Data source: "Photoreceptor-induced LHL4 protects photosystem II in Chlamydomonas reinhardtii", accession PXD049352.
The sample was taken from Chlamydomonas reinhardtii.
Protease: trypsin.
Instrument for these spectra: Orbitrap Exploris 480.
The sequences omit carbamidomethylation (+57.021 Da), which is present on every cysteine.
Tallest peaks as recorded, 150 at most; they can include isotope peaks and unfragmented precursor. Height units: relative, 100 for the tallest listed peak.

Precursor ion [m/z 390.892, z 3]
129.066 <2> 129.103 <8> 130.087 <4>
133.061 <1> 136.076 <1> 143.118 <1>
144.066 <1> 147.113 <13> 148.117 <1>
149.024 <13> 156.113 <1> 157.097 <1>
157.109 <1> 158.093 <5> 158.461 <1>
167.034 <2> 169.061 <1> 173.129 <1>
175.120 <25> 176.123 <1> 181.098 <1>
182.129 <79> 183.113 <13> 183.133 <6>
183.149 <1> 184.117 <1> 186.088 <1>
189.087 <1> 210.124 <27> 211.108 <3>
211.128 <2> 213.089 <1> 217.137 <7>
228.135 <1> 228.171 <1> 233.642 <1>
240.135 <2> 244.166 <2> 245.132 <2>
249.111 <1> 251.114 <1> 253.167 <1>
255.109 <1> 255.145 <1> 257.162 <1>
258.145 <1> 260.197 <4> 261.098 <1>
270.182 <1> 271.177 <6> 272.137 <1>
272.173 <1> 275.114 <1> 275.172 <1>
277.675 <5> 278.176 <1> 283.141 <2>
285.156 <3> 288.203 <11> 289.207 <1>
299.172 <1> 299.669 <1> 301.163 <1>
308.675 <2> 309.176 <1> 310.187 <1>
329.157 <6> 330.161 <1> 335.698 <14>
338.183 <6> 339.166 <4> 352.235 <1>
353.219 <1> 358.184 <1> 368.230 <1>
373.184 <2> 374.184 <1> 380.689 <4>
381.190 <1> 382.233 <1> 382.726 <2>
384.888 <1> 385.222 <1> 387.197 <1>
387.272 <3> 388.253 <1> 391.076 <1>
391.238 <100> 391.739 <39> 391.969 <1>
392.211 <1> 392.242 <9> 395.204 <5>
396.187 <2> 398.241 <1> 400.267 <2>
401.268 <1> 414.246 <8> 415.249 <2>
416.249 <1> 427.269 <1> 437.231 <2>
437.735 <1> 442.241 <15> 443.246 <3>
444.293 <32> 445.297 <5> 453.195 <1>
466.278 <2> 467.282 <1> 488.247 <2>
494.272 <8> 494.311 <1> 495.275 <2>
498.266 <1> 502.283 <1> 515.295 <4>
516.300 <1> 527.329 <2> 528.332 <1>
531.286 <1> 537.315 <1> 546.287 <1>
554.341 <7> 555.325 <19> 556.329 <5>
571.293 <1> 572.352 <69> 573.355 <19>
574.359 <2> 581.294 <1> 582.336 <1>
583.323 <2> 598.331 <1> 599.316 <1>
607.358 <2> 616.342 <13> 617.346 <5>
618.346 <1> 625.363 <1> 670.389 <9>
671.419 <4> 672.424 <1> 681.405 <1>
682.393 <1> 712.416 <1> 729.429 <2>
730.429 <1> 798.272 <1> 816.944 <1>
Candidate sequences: {"RDGLLTDRPK": "99%"}
Modifications: none
Share of listed intensity explained: 17%
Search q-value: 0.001
Residues the ladder does not order: R1-D2
Matched peaks:
m/z 147.11: y1
m/z 244.17: y2
m/z 400.27: y3
m/z 515.30: y4
m/z 616.34: y5
m/z 308.68: y5^2
m/z 729.43: y6
m/z 272.14: b2
m/z 329.16: b3
m/z 442.24: b4
m/z 555.33: b5
m/z 129.10: y1-H2O
m/z 130.09: y1-NH3
m/z 498.27: y4-NH3
m/z 598.33: y5-H2O
m/z 599.32: y5-NH3
m/z 299.67: y5-H2O^2
m/z 255.11: b2-NH3
m/z 537.32: b5-H2O
m/z 301.16: a3
m/z 414.25: a4
m/z 527.33: a5
m/z 384.89: precursor-H2O^3
m/z 148.12: y1+i
m/z 309.18: y5^2+i
m/z 330.16: b3+i
m/z 385.22: precursor-H2O^3+i
m/z 401.27: y3+i
m/z 415.25: a4+i
m/z 416.25: a4+2i
m/z 443.25: b4+i
m/z 516.30: y4+i
m/z 528.33: a5+i
m/z 556.33: b5+i
m/z 617.35: y5+i
m/z 618.35: y5+2i
m/z 730.43: y6+i